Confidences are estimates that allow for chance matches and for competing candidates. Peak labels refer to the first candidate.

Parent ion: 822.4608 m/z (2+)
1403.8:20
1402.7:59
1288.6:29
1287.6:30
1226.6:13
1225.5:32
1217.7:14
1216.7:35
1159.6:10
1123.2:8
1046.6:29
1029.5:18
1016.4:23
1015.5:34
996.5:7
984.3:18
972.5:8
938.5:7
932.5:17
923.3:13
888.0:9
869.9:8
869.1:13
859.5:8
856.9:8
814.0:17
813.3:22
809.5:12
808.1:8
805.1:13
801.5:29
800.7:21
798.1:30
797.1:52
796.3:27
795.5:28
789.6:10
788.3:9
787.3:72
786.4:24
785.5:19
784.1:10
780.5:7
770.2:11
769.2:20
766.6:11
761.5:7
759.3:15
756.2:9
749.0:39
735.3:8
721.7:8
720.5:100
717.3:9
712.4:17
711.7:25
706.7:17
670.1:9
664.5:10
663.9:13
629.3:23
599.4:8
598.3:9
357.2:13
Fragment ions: b13^2 at 720.5, y13 at 1402.7, b14^2 at 749.0, y11 at 1216.7, b9 at 1015.5, b11 at 1225.5, y12 at 1287.6, y12 M+1 at 1288.6, y9 at 1046.6, y6 at 629.3, b9 M+1 at 1016.4, precursor-H2O^2 at 813.3, y13 M+1 at 1403.8, y7 at 785.5, y9-NH3 at 1029.5, y8 at 932.5, y11 M+1 at 1217.7, b3 at 357.2, b11 M+1 at 1226.6, y10 at 1159.6, b6 at 598.3, b8 at 859.5
Call: LKDAGLNFRPITLGE
Conf.: very strong
Close rivals: none
Modifications: none
Molecular formula: C74H122N20O22
Calculated monoisotopic mass: 1642.9043 Da
Precursor error: +1.7 ppm
Explained intensity: 47%
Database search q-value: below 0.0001

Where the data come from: The sample is from Eubacterium limosum. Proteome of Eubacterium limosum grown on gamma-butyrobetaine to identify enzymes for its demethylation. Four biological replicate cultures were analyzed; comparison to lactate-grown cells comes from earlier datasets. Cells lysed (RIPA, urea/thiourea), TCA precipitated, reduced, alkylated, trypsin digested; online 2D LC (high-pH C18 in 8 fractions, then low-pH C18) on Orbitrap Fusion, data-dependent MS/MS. The sample: strain: ATCC 8486; genome: CP019962.1; material: cells; treatment: gamma-butyrobetaine as growth substrate; dose: 50 mM; medium: defined anaerobic low salt medium. Proteolysis was carried out with trypsin. What were the spectra measured on? Orbitrap Fusion. Fragments were measured at unit resolution, so match them within 0.5 m/z.